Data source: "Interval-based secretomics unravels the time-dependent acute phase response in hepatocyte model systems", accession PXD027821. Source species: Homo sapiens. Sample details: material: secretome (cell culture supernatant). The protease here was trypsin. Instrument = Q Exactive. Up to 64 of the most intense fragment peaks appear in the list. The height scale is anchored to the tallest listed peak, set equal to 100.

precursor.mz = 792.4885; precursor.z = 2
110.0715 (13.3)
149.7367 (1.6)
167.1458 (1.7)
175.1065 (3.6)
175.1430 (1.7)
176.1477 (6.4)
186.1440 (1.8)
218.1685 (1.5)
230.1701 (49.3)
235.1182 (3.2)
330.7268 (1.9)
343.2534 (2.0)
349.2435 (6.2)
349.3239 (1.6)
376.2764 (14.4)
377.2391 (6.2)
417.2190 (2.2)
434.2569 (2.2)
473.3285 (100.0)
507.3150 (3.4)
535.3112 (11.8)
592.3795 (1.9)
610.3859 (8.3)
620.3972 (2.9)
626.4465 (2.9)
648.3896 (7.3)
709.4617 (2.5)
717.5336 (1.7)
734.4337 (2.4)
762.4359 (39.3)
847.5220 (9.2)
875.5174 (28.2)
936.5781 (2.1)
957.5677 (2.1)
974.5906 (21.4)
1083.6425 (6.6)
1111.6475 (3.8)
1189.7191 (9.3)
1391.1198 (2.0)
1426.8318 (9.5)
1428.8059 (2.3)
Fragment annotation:
376.2764 y1+
473.3285 y2+
610.3859 y3+
709.4617 y4+
936.5781 y6+
377.2391 b1+
434.2569 b2+
535.3112 b3+
648.3896 b4+
762.4359 b5+
875.5174 b6+
974.5906 b7+
1111.6475 b8+
592.3795 y3-H2O+
1189.7191 y9-H2O+
957.5677 b7-NH3+
349.2435 a1+
507.3150 a3+
620.3972 a4+
847.5220 a6+
235.1182 internal HP
110.0715 imm(H)
230.1701 tag ion
Match: (tmt)-FGTINIVHPK(tmt)
P(correct): 0.99
Elemental formula: C69[13C]8H124N16[15N]2O17
Intensity explained: 87%
Backbone bonds with an ion: 9 of 9
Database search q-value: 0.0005
Species: Homo sapiens
Precursor neutral mass: 1582.962 Da